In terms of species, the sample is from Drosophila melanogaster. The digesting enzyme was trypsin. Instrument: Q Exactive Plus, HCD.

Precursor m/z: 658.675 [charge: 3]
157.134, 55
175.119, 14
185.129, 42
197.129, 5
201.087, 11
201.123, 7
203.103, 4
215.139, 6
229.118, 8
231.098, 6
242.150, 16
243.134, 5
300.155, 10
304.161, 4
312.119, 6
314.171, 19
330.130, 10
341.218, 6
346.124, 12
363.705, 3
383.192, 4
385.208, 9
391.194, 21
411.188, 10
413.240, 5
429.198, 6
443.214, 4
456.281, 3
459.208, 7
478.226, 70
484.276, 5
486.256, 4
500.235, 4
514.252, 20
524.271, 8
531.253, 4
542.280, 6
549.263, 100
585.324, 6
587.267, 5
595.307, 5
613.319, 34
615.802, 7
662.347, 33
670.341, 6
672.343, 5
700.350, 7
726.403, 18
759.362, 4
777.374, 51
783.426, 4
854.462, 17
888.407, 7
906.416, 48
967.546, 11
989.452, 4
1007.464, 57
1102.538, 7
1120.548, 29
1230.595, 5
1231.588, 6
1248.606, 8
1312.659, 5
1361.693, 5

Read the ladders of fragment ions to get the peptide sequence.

The neutral mass is 1973.003 Da for the 3+ precursor at m/z 658.675.

Starting from water plus a proton (19.018), the y series reads from the C-terminus:
y1 175.119: +156.101 = R
y2 304.161: +129.042 = E
y3 391.194: +87.033 = S
y4 478.226: +87.032 = S
y5 549.263: +71.037 = A
y6 662.347: +113.084 = L/I
y7 777.374: +115.027 = D
y8 906.416: +129.042 = E
y9 1007.464: +101.048 = T
y10 1120.548: +113.084 = L/I
y11 1248.606: +128.058 = Q
y12 1361.693: +113.087 = L/I
Subtracting the last y ion from MH+: 612.32 = residues not identified by this step

b-ion series, N-terminus onward, starting at 1.007 (a proton):
b2 185.129: +184.122 = a gap (could be A + L/I, in either order)
b3 314.171: +129.042 = E
b4 385.208: +71.037 = A
b5 514.252: +129.044 = E
b6 613.319: +99.067 = V
b7 726.403: +113.084 = L/I
b8 854.462: +128.059 = Q
b9 967.546: +113.084 = L/I
b 1312.659: +345.113 = residues not identified by this step

Result: <184.122>EAEVLQLTEDLASSER, incomplete where a mass is shown. Mass does not tell L from I, so L stands for either.

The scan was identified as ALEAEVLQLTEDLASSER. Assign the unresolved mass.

- AL: calculated 184.121, observed 184.122
The peptide's calculated mass is 1972.995 Da.

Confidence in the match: firm, 99%
Peak labels: 549.263 is y5; 478.226 is y4; 1007.464 is y9; 157.134 is a2; 777.374 is y7; 906.416 is y8; 185.129 is b2; 613.319 is b6; 662.347 is y6; 1120.548 is y10; 391.194 is y3; 514.252 is b5; 314.171 is b3; 726.403 is b7; 854.462 is b8; 242.150 is LQ internal; 175.119 is y1; 346.124 is TED internal; 201.087 is EA internal; 967.546 is b9; 300.155 is AEV internal; 330.130 is EAE internal; 385.208 is b4; 1248.606 is y11; 229.118 is EV internal; 615.802 is y11-H2O++; 459.208 is LTED internal; 1102.538 is y10-H2O; 201.123 is EV-CO internal; 888.407 is y8-H2O; 312.119 is EAE-H2O internal; 429.198 is EAEV internal; 1231.588 is y11-NH3; 341.218 is VLQ internal; 215.139 is LT internal; 231.098 is TE internal; 585.324 is a6; 413.240 is AEVL internal; 1361.693 is y12; 197.129 is LT-H2O internal; 595.307 is b6-H2O; 1312.659 is b12; 672.343 is y12-H2O++; 1230.595 is y11-H2O; 243.134 is LE internal; 203.103 is TE-CO internal; 443.214 is LEAE internal; 304.161 is y2; 989.452 is y9-H2O; 486.256 is a5; 531.253 is y5-H2O; 759.362 is y7-H2O; 456.281 is LQLT internal